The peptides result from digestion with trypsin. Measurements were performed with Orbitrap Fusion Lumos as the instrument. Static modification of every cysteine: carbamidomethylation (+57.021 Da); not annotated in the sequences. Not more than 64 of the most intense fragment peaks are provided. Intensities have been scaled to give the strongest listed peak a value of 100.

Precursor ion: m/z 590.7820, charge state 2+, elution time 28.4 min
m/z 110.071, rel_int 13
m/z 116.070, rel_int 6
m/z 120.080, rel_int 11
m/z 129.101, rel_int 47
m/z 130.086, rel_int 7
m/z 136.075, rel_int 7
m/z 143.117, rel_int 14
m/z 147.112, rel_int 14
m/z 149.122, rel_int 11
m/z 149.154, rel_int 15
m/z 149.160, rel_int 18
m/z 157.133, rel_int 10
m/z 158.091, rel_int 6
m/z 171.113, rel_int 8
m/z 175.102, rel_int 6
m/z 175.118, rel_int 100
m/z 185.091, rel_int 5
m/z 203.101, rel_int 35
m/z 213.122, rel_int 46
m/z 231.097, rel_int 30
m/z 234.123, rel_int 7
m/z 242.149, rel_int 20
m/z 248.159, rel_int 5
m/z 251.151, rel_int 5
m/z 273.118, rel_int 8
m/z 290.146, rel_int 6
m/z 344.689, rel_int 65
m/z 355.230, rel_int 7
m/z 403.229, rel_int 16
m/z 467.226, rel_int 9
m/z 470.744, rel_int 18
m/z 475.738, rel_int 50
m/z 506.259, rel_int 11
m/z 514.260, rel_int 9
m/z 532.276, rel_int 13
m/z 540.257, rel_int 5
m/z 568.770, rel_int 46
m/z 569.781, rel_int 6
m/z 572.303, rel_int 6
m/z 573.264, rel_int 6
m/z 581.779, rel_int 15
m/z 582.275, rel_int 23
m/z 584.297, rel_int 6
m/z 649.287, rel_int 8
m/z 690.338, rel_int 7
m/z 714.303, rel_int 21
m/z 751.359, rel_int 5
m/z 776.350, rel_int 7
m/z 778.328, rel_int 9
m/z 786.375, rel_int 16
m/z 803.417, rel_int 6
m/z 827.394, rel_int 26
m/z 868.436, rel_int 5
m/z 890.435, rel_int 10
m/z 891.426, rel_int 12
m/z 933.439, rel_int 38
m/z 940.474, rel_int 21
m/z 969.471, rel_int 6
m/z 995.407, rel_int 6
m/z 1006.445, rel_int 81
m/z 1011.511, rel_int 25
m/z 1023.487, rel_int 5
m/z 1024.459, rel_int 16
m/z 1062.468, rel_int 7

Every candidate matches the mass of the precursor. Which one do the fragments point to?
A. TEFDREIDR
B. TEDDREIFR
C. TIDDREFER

Answer: A

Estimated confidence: 99%
Fragment assignments: imm(F) 120.080, y1-NH3 158.091, y1 175.118, a2 203.101, b2 231.097, y2-NH3 273.118, y2 290.146, y5++ 344.689, y3 403.229, y7-NH3++ 467.226, y7++ 475.738, y4-H2O 514.260, y4 532.276, y8++ 540.257, prec-H2O++ 581.779, prec-NH3++ 582.275, b5 649.287, b6 778.328, y6-NH3 786.375, b7 891.426, y7-NH3 933.439, b8 1006.445